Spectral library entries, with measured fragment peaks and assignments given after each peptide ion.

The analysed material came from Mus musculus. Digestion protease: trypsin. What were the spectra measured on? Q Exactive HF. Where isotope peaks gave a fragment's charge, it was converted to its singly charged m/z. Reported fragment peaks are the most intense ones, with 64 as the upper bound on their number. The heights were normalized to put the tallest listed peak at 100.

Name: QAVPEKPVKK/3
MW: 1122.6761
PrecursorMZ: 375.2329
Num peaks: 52
143.118 1
147.113 13 y_1+
154.098 2
155.082 4
169.134 7 VP-CO internal
172.108 1 a_2+
175.120 3
177.735 1
182.093 10 b_2-H2O+
183.077 3 b_2-NH3+
195.051 1
197.129 6 VP internal
199.108 5 PE-CO internal
200.104 1 b_2+
208.538 1
216.331 1
224.823 1
227.103 15 PE internal
227.163 2
228.171 3 VK internal
236.169 5 y_4++
240.135 3
254.150 5
275.208 12 y_2+
276.180 4
281.162 18 b_3-H2O+
284.169 4
287.007 12
289.005 10
299.173 3 b_3+
325.224 13 KPV internal
333.174 2
346.604 1
355.198 3 PEK internal
357.068 25
359.065 21
363.555 1
369.893 1
439.721 2
453.320 6 y_4-H2O+
471.270 2
471.330 37 y_4+
479.263 2
507.256 8 b_5-H2O+
551.321 4 PEKPV internal
554.335 2
599.425 10 y_5+
606.945 1
728.468 8 y_6+
807.510 15 y_7-H2O+
825.520 100 y_7+
1105.676 8
ID confidence: 99%

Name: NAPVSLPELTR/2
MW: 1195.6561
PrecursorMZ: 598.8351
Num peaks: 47
141.066 5
157.134 4
158.093 15 a_2+
169.134 32 PV-CO internal
175.119 1 y_1+
185.128 3
186.087 4 b_2+
197.128 16 PV internal
201.124 2 SL internal
205.086 2
227.103 1 PE internal
237.112 6
240.171 4
249.993 2
266.150 7 PVS-H2O internal
276.167 1 y_2+
283.140 9 b_3+
284.160 11 PVS internal
284.196 1
295.990 2
316.162 1
326.010 1
327.009 2
344.011 4
345.017 6
351.239 3
363.715 2
369.250 3
372.226 1 y_3-NH3+
379.234 5
389.250 4 y_3+
397.244 2 PVSL internal
542.269 1
546.303 1
546.340 8
564.350 2
615.346 66 y_5+
726.429 2
728.432 11 y_6+
783.449 7
815.463 100 y_7+
847.900 1
901.283 1
912.492 4
914.532 21 y_8+
993.495 1
1011.584 89 y_9+
ID confidence: 99%

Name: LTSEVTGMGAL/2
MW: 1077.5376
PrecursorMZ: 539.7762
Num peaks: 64
142.123 25
143.118 8
152.107 9
161.074 10 GM-CO internal
171.076 13
187.090 11
187.144 77 a_2+
189.069 27 GM internal
197.128 22 b_2-H2O+
199.071 11 SE-H2O internal
201.124 15 VT internal
203.139 100 y_2+
215.139 84 b_2+
217.082 46 SE internal
229.118 16 EV internal
235.093 12
246.091 40 GMG internal
260.106 13 MGA internal
260.161 41 y_3+
266.149 11
272.106 12 TGM-H2O internal
284.160 25 b_3-H2O+
289.133 38
290.117 14 TGM internal
300.119 36
316.150 45 SEV internal
317.127 61 GMGA internal
335.674 18
342.177 14
347.137 12 TGMG internal
381.177 10
391.201 15 y_4+
395.193 14
399.187 14
400.165 48
410.198 8
413.204 50 b_4-H2O+
417.198 48 TSEV internal
418.176 47
430.212 8
431.214 54 b_4+
448.222 13 y_5+
469.231 8
512.273 14 b_5-H2O+
513.249 8
530.283 15 b_5+
531.258 21 precursor-NH3++
549.270 54 y_6+
613.320 9 b_6-H2O+
644.273 8
652.328 9
662.282 11
670.342 63 b_7-H2O+
688.352 86 b_7+
704.355 8
745.314 10
801.379 8 b_8-H2O+
817.440 26
841.396 9
846.399 11 y_9-H2O+
858.402 62 b_9-H2O+
876.413 52 b_9+
929.445 10 b_10-H2O+
948.473 15
ID confidence: 99%